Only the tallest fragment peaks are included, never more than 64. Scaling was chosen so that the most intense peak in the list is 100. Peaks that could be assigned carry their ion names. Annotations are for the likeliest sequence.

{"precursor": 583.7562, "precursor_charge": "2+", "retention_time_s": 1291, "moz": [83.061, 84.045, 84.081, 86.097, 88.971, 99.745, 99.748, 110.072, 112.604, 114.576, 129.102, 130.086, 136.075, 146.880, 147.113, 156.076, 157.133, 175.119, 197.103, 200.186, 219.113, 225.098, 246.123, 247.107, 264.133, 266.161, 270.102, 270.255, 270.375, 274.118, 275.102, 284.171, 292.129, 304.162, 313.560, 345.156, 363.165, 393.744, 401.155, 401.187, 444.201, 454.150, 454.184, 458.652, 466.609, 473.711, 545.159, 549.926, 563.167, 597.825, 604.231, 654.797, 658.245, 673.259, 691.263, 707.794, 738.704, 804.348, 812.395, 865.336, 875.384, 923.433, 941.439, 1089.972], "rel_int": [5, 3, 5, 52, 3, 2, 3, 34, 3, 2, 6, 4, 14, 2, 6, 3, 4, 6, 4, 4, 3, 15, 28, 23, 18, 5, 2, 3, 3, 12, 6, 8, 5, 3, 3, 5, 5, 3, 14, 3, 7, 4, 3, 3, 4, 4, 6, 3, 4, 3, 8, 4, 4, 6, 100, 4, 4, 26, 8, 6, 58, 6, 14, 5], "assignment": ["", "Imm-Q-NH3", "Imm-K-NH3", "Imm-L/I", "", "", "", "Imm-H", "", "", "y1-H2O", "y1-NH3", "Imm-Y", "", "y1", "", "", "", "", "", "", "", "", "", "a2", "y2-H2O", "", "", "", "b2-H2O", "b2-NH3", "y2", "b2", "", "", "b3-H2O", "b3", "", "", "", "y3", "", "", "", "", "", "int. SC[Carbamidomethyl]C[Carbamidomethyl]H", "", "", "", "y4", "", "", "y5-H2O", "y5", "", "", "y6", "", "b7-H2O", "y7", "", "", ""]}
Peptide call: QYAISC[Carbamidomethyl]C[Carbamidomethyl]HK (confidence 99%)
Modifications: carbamidomethylation on C6 and carbamidomethylation on C7; Formula: C48H75N15O15S2; Calculated monoisotopic mass: 1165.5008 Da; Bond coverage: 7 of 8; Order not fixed by the main ion series: Q1-Y2

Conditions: Organism: Schistosoma mansoni. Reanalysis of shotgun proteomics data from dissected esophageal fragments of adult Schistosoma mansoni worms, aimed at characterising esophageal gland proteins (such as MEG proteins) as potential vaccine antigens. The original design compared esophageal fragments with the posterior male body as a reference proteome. The sample: material: esophageal fragment of adult worm; time: adult, 45 days after mouse infection. The proteins had been digested by trypsin. Data acquired on Q Exactive HF.